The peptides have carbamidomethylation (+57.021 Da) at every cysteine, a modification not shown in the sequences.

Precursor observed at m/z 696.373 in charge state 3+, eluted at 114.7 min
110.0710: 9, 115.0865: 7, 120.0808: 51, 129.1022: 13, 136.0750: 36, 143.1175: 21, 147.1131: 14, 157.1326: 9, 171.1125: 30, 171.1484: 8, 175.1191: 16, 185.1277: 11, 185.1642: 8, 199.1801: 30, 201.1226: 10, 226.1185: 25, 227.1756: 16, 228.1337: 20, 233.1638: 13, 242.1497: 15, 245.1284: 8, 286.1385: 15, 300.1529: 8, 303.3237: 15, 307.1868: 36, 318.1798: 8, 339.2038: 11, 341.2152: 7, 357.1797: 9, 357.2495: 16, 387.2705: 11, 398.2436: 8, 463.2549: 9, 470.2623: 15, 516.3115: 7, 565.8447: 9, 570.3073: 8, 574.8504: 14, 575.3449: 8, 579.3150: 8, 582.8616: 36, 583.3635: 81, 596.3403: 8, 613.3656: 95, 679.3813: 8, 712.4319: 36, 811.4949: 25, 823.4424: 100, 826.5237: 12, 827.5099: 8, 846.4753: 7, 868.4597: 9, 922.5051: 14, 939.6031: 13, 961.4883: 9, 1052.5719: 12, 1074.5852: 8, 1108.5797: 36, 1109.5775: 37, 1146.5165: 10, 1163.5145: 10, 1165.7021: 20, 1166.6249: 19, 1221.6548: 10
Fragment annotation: 175.1191 [y1 +R] | 387.2705 [y3 +VL] | 516.3115 [y4 +E] | 613.3656 [y5 +P] | 307.1868 [y5^2] | 712.4319 [y6 +V] | 811.4949 [y7 +V] | 227.1756 [b2 +IL] | 470.2623 [b4 +EN] | 1163.5145 [b10] | 596.3403 [y5-NH3] | 199.1801 [a2] | 286.1385 [int(DGL)] | 136.0750 [immonium Y]
Top hit: ILENYQTEDGLVVPEVLR (prob. 0.99)
Mods: none | Chemical formula: C93H151N23O31 | Share of listed intensity explained: 29% | Bond coverage: 9 of 17 | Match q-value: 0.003 | Order not shown by the fragments: E3-N4, Y5-G10, V16-L17

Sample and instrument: Digest: trypsin. The fragmentation method was HCD.